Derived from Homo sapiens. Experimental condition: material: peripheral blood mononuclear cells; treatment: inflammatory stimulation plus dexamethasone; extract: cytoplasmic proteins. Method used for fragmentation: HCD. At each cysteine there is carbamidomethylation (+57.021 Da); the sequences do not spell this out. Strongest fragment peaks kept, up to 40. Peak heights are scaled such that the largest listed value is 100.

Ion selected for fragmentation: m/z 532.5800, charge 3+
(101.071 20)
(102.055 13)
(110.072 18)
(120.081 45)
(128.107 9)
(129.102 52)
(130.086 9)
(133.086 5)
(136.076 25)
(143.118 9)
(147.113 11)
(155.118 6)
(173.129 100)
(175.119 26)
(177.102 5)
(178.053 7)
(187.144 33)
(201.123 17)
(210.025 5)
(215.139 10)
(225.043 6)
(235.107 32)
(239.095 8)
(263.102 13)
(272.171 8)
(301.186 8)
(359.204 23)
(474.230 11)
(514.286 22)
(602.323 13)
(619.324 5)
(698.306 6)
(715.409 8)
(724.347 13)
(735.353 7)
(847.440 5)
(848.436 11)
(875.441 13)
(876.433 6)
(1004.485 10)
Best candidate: TVDFEECLKDSPR, probable
Precursor error: -7.2 ppm
Matched intensity: 51%
Cleavages seen: 9 of 12
Protein match: Arf-GAP with coiled-coil, ANK repeat and PH domain-containing protein 2 (ACAP2, Q15057)
Species: Homo sapiens
Observed mass: 1594.718 Da
What each peak is: 102.06 -> E immonium; 120.08 -> F immonium; 173.13 -> a2; 175.12 -> y1; 201.12 -> b2; 235.11 -> int. DF-CO; 263.10 -> int. DF; 272.17 -> y2; 359.20 -> y3; 474.23 -> y4; 602.32 -> y5; 715.41 -> y6; 875.44 -> y7; 1004.49 -> y8